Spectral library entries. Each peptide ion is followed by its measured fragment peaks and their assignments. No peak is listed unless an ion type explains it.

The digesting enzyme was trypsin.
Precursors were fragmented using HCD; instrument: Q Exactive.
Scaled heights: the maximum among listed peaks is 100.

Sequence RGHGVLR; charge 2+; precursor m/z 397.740
110.072 30 Imm-H
112.087 17 Imm-R-NH3
157.108 13 y1-H2O
158.092 16 y1-NH3
175.119 87 y1
195.087 7 int. GH
197.103 10 b2-NH3
204.609 6 b4(2+)
254.143 12 b5(2+)
271.176 15 y2-NH3
291.180 12 y5(2+)
302.172 8 b6-NH3(2+)
310.684 7 b6(2+)
319.690 6 y6(2+)
351.187 4 b3
388.735 10 p-H2O(2+)
389.228 100 p-NH3(2+)
408.210 11 b4
444.294 18 y4
479.285 23 a5
490.252 16 b5-NH3
507.280 40 b5
581.356 18 y5
592.367 45 a6
603.339 9 b6-NH3
620.362 28 b6
638.374 40 y6
Probability: 99%

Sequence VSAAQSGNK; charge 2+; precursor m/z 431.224
101.072 22 Imm-Q
115.087 10 int. AA-CO
129.102 77 y1-H2O
130.086 9 y1-NH3
131.081 8 int. SA-CO
143.081 6 int. AA
147.113 18 y1
159.077 10 int. SA
159.113 48 a2
169.097 22 b2-H2O
187.108 24 b2
200.103 11 int. AQ
230.114 5 int. SAA
240.134 18 b3-H2O
244.128 5 y2-NH3
258.143 6 b3
261.156 14 y2
271.140 4 int. AAQ
318.179 14 y3
358.171 4 int. SAAQ
405.209 38 y4
515.257 7 y5-H2O
516.242 15 y5-NH3
533.267 17 y5
604.304 46 y6
675.343 70 y7
744.361 11 y8-H2O
745.344 6 y8-NH3
762.375 100 y8
Probability: 99%